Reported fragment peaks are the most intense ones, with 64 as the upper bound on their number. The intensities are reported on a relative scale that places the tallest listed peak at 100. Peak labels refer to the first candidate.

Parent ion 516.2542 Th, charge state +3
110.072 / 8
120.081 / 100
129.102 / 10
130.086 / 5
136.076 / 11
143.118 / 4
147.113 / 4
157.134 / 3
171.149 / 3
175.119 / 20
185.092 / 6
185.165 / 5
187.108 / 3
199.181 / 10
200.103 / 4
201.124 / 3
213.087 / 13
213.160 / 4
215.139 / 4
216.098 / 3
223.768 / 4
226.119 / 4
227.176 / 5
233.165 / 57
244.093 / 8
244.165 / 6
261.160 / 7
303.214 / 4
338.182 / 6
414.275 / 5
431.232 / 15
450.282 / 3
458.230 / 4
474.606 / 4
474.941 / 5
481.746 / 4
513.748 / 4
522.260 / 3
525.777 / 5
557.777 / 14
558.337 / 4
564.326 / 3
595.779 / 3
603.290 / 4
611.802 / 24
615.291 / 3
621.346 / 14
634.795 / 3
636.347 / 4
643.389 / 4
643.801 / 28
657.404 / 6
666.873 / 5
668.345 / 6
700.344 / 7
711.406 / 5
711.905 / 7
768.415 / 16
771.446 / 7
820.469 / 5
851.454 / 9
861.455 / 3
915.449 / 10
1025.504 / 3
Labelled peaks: 175.119 (y1); 303.214 (y2); 450.282 (y3); 564.326 (y4); 621.346 (y5); 768.415 (y6); 915.449 (y7); 458.230 (y7(2+)); 522.260 (y8(2+)); 557.777 (y9(2+)); 615.291 (y10(2+)); 643.801 (y11(2+)); 700.344 (y12(2+)); 261.160 (b2); 851.454 (y7-64); 513.748 (y8-17(2+)); 525.777 (y9-64(2+)); 611.802 (y11-64(2+)); 634.795 (y11-18(2+)); 668.345 (y12-64(2+)); 233.165 (a2); 200.103 (int AQ); 244.093 (int GDA); 120.081 (immonium F)
Assignment: FLGDAQM(ox)FGNFKR
Certainty: 0.99
Chemical formula: C70H103N19O19S
Mass error: +0.6 ppm
Intensity explained: 63%
Bond coverage: 12 of 12
Protein's organism: Drosophila melanogaster
Precursor neutral mass: 1545.741 Da
Stretches of unproven order: none

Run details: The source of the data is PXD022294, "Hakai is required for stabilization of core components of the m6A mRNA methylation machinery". The sample under study is from Drosophila melanogaster. The sample: strain: S2R+; material: cells; genotype: control knockdown (lacZ dsRNA). Proteolysis was carried out with trypsin. Instrument used: Q Exactive Plus. Fragmentation used: HCD.